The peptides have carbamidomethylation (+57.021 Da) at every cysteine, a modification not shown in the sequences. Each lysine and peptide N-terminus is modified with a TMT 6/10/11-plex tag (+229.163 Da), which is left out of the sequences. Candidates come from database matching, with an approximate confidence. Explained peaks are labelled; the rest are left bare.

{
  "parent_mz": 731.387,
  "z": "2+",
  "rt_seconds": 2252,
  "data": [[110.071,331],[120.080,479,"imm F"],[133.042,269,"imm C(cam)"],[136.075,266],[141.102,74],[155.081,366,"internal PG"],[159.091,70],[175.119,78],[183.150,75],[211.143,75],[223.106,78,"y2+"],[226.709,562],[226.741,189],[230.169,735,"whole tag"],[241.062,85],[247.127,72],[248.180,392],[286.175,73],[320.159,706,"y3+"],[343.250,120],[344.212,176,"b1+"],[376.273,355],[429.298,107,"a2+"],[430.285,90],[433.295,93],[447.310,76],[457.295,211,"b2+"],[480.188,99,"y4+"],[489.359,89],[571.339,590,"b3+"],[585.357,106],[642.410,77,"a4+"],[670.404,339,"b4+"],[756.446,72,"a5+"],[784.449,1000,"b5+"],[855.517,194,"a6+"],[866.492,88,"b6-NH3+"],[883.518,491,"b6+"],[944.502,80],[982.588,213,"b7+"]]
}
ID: NINVNVVCPGF
Certainty: 0.99
Elemental formula: C62[13C]4H105N16[15N]O18S | Theoretical neutral mass: 1460.7649 Da | Explained intensity: 65% | Stretches of unproven order: G10-F11

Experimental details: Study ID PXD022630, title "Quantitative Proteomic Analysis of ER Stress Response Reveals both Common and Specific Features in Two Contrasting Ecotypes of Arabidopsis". Taxonomy: Arabidopsis thaliana. Conditions of this sample: material: whole seedlings. The peptides result from digestion with trypsin. Setup: Q Exactive, HCD.